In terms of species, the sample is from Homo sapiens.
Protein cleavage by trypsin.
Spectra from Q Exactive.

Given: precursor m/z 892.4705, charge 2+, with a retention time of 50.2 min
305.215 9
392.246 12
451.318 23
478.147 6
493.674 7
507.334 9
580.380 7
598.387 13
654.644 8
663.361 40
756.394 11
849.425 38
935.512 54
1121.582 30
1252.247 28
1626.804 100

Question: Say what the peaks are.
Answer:
305.22 cleaved tag
392.25 b1+
451.32 y1+
580.38 y2-H2O+
598.39 y2+
663.36 b4+
849.43 b6+
935.51 y5+
1121.58 y7+

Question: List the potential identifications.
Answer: {"(+304.21)-SGVDADSSYFK(+304.21)": "very strong, 99%"}

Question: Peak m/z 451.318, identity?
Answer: The signal at m/z 451.318 is annotated y1+: the last residue (K), charge 1+.

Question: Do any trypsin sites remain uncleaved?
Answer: No.

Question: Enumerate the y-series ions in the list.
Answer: y1, y2, y5 and y7.